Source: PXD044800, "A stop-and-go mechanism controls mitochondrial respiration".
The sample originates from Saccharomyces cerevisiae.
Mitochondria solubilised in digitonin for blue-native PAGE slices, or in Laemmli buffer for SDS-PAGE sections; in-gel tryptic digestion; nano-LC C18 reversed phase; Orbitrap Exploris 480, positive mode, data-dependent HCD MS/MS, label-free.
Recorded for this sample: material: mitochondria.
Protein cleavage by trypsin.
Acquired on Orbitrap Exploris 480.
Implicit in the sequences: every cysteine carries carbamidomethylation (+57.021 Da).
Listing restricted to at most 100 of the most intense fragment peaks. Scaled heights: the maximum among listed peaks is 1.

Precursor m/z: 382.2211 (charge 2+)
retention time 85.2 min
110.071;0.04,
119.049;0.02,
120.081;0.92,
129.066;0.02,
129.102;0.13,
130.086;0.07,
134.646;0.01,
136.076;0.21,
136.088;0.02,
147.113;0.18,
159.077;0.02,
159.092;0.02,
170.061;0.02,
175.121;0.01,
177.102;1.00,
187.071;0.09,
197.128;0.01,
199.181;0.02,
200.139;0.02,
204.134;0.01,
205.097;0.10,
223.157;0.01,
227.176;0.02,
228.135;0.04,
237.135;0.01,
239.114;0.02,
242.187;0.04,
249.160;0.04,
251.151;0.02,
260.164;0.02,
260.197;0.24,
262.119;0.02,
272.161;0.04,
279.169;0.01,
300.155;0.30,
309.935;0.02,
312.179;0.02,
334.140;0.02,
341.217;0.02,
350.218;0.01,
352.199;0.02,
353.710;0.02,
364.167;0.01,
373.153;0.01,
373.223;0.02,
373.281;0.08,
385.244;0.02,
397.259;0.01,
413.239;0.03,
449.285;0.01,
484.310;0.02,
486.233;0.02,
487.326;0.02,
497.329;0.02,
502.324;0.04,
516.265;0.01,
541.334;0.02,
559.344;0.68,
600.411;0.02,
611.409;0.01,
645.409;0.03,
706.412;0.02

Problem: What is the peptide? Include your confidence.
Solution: GFGEILK (confident)

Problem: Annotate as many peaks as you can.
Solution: 177.102 (a2), 120.081 (immonium F), 559.344 (y5), 300.155 (internal-GEI), 260.197 (y2), 147.113 (y1), 129.102 (y1-H2O), 205.097 (b2), 187.071 (internal-GE), 373.281 (y3), 130.086 (y1-NH3), 242.187 (y2-H2O), 502.324 (y4), 413.239 (internal-GEIL), 353.710 (y6++), 334.140 (internal-FGE), 159.077 (internal-GE-CO), 227.176 (internal-IL), 541.334 (y5-H2O), 484.310 (y4-H2O), 199.181 (internal-IL-CO), 262.119 (b3), 486.233 (b5-H2O), 706.412 (y6), 373.153 (b4-H2O)

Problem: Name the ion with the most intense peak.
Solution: The peak at m/z 177.102 comes from a2, that is, the first 2 residues (GF), charge 1+, minus CO.

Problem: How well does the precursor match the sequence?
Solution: That is an error of +0.1 ppm, since the calculated m/z is 382.2211.

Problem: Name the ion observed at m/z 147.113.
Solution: The peak at m/z 147.113 is the ion y1, which here means the last residue (K), charge 1+.